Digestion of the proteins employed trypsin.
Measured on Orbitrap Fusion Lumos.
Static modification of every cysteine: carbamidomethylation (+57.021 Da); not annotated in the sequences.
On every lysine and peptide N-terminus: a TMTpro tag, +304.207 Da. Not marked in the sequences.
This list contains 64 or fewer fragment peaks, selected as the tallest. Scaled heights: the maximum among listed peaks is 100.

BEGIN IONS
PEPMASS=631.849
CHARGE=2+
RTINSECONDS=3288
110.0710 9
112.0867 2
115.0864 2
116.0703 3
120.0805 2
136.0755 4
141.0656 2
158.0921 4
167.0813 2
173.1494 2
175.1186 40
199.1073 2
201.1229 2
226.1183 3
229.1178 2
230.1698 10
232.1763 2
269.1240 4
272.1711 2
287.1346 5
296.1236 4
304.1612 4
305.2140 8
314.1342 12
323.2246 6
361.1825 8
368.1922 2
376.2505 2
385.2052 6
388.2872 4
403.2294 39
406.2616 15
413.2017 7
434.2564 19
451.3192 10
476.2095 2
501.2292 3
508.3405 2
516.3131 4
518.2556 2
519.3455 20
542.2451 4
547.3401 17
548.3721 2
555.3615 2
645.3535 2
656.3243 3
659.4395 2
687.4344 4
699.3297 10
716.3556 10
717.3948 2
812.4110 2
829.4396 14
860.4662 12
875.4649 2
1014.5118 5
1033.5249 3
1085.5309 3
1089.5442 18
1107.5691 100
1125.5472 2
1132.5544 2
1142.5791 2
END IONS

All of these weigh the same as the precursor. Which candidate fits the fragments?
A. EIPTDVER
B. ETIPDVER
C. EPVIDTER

EIPTDVER, candidate A. Matching b and y ions: 9 for A, 7 for B and 4 for C.

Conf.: confident
Fragment annotation: 112.0867: R-NH3 immonium, 158.0921: y1-NH3, 175.1186: y1, 199.1073: int. PT, 201.1229: int. VE-CO, 229.1178: int. VE, 287.1346: y2-NH3, 296.1236: int. PTD-H2O, 304.1612: y2, 305.2140: cleaved tag, 314.1342: int. PTD, 403.2294: y3, 406.2616: a1, 413.2017: int. PTDV, 434.2564: b1, 501.2292: y4-NH3, 518.2556: y4, 519.3455: a2, 542.2451: int. PTDVE, 547.3401: b2, 699.3297: y6-NH3, 716.3556: y6, 812.4110: y7-NH3, 829.4396: y7, 860.4662: b5